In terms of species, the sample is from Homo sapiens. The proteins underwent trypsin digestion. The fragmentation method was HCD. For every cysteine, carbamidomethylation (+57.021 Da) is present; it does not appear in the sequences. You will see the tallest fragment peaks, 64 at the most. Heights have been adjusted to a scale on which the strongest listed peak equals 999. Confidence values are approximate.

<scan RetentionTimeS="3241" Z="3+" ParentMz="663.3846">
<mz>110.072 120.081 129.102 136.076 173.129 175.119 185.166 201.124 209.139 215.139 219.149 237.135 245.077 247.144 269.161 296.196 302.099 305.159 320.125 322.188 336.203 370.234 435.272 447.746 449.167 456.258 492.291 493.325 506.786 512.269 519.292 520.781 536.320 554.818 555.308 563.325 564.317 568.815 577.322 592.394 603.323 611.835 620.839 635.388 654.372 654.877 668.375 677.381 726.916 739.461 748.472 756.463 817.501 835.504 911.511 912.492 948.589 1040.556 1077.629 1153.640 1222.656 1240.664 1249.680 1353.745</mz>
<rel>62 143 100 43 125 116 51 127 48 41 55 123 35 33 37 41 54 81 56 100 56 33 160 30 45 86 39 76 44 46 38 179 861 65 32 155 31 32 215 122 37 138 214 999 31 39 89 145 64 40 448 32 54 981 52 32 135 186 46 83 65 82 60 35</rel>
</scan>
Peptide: KKVHVFGDELSLVTLFR
Probability correct: 0.99
PTMs: none
Molecular formula: C93H150N24O24
Fragment matches: immonium H 110.072; immonium F 120.081; b2^2 129.102; LS-28 internal 173.129; y1 175.119; LS internal 201.124; VH-28 internal 209.139; TL internal 215.139; VF-28 internal 219.149; VH internal 237.135; DE internal 245.077; VF internal 247.144; GDE internal 302.099; y2-17 305.159; FGD internal 320.125; y2 322.188; VHV internal 336.203; b6^2 370.234; y3 435.272; b8-17^2 447.746; FGDE internal 449.167; b8^2 456.258; b4 493.325; b9-17^2 512.269; y4-17 519.292; b9^2 520.781; y4 536.320; b10-17^2 568.815; b10^2 577.322; b5 592.394; b11-18^2 611.835; b11^2 620.839; y5 635.388; b12-18^2 668.375; b12^2 677.381; b13^2 726.916; b6 739.461; y6 748.472; y7-18 817.501; y7 835.504; b8 911.511; y8 948.589; b9 1040.556; y9 1077.629; b10 1153.640; b11-18 1222.656; b11 1240.664; y11 1249.680; b12 1353.745